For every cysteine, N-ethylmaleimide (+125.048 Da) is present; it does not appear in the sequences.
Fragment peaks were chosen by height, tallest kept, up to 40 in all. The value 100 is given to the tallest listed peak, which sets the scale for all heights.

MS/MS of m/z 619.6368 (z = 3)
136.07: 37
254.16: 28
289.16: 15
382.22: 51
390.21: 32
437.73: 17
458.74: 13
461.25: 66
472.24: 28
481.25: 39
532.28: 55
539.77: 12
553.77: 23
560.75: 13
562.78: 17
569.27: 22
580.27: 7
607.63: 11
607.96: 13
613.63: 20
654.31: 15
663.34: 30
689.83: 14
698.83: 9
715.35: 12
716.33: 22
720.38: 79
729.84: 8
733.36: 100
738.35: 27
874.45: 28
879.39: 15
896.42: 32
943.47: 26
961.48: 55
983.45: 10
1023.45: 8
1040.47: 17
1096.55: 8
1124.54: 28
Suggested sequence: RPQPPSGPGSYNSAATGGR [confident, 99%]
Modifications: none
Chemical formula: C77H121N27O27
Precursor error: -2.1 ppm
Intensity explained: 91%
Bonds covered: 11 of 18
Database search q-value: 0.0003
Observed mass: 1855.889 Da
Order taken from the database: R1-P2, P4-G7, N12-S13, G17-R19
Ions assigned:
136.07: 37 (imm. Y)
254.16: 28 (b2)
289.16: 15 (y3)
382.22: 51 (b3)
390.21: 32 (y4)
437.73: 17 (b9++)
458.74: 13 (n/a)
461.25: 66 (y5)
472.24: 28 (b10-H2O++)
481.25: 39 (b10++)
532.28: 55 (y6)
539.77: 12 (n/a)
553.77: 23 (b11-H2O++)
560.75: 13 (y12-NH3++)
562.78: 17 (b11++)
569.27: 22 (y12++)
580.27: 7 (n/a)
607.63: 11 (n/a)
607.96: 13 (n/a)
613.63: 20 (prec-H2O+++)
654.31: 15 (b13-H2O++)
663.34: 30 (n/a)
689.83: 14 (n/a)
698.83: 9 (b14++)
715.35: 12 (y8-H2O)
716.33: 22 (y8-NH3)
720.38: 79 (b7)
729.84: 8 (y16-NH3++)
733.36: 100 (y8)
738.35: 27 (y16++)
874.45: 28 (b9)
879.39: 15 (y9-NH3)
896.42: 32 (y9)
943.47: 26 (b10-H2O)
961.48: 55 (b10)
983.45: 10 (y10)
1023.45: 8 (y11-NH3)
1040.47: 17 (y11)
1096.55: 8 (a11)
1124.54: 28 (b11)

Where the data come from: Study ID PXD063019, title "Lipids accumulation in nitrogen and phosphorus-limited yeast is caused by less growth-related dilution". The study covers Yarrowia lipolytica and Rhodotorula toruloides. Recorded for this sample: strain: IFO0880; material: cells; method: label-free data-dependent acquisition, Orbitrap Fusion Lumos. enzyme=trypsin. Frag. method: HCD.